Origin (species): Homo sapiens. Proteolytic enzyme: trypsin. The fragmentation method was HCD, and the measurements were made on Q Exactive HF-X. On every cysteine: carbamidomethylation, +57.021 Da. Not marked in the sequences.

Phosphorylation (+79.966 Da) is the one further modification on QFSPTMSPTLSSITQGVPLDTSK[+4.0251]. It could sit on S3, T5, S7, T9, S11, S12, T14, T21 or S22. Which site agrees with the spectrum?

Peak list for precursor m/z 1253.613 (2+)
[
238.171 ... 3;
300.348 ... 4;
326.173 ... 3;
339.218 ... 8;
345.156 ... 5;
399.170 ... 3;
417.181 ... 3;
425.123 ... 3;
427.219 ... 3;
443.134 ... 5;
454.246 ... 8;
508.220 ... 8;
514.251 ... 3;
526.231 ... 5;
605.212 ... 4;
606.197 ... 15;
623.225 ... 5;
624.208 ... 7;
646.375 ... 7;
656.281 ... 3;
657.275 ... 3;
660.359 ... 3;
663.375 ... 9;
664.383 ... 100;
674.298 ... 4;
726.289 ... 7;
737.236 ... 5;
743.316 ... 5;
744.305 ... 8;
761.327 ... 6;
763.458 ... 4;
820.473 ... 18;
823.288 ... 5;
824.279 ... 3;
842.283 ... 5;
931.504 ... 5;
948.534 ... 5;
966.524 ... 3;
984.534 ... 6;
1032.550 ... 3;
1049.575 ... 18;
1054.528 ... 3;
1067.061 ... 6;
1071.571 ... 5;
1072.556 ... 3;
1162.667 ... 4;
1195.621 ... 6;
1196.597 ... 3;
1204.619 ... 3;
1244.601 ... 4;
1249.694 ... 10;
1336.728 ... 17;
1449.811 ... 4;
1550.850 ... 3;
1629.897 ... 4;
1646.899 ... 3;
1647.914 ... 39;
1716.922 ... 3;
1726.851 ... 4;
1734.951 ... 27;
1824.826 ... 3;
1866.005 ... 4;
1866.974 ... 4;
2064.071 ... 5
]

S3 is the modified position, so the peptide reads QFS[+79.9663]PTMSPTLSSITQGVPLDTSK[+4.0251]. The ions b3 at 443.134 and y20 at 2064.071 fit S3 and not T5. The fragment evidence, b3 at 443.134, y17 at 1734.951 and y20 at 2064.071, agrees with S3 but not with S7. S3, not T9, is consistent with y16 at 1647.914, y17 at 1734.951 and y20 at 2064.071.

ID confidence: 0.99
Fragment annotation:
238.171	y2
326.173	internal-PLD
339.218	y3
345.156	b3-H3PO4
417.181	internal-PTMS
425.123	b3-H2O
427.219	internal-PLDT
443.134	b3
454.246	y4
514.251	internal-PLDTS
623.225	b5-H2O
624.208	b5-NH3
646.375	y6-H2O
660.359	y13-NH3²⁺
664.383	y6
674.298	b6-H3PO4
761.327	b7-H3PO4
763.458	y7
820.473	y8
842.283	b7-NH3
931.504	y9-NH3
948.534	y9
1032.550	y20²⁺
1049.575	y10
1067.061	y21-H3PO4²⁺
1162.667	y11
1204.619	parent-H3PO4²⁺
1244.601	parent-H2O²⁺
1249.694	y12
1336.728	y13
1449.811	y14
1550.850	y15
1629.897	y16-H2O
1647.914	y16
1716.922	y17-H2O
1734.951	y17
1824.826	b17-H2O
1866.005	y18
2064.071	y20